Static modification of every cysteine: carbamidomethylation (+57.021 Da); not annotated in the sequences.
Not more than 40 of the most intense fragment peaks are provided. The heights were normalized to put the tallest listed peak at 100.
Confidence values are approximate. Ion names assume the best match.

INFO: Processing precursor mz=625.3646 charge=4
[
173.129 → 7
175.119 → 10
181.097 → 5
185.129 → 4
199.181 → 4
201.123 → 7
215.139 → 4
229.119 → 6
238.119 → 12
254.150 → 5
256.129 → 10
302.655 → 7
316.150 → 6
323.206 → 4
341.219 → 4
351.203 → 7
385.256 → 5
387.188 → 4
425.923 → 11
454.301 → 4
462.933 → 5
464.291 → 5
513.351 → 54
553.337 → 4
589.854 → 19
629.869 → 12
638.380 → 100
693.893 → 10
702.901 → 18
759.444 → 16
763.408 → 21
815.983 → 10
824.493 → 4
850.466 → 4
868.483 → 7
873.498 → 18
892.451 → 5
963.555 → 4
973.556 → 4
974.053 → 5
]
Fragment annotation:
  175.119 y1
  385.256 y3
  513.351 y4
  824.493 y7
  589.854 y10^2
  638.380 y11^2
  425.923 y11^3
  702.901 y12^2
  759.444 y13^2
  815.983 y14^2
  873.498 y15^2
  973.556 y17^2
  256.129 b3
  553.337 b6
  868.483 b9
  629.869 y11-NH3^2
  693.893 y12-H2O^2
  238.119 b3-H2O
  351.203 b4-H2O
  464.291 b5-H2O
  850.466 b9-H2O
  963.555 b10-H2O
  173.129 internal-SI-CO
  185.129 internal-LA
  201.123 internal-SI
  215.139 internal-TL
  229.119 internal-ID
  316.150 internal-SID
  387.188 internal-ASID
  974.053 y17^2 M+1
Proposed peptides:
1) GPTLLASIDLIEPPTRPVDKPLR, 99%
PTMs: none; Explained intensity: 86%; Bonds covered: 12 of 22; Neutral mass: 2497.429 Da

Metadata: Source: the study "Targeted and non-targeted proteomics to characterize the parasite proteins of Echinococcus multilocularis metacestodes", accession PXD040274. The sample was sourced from Echinococcus multilocularis. Conditions of this sample: material: metacestode vesicle tissue; method: nanoLC C18, Q Exactive, data-dependent label-free. The digestion used trypsin. The fragmentation method was HCD.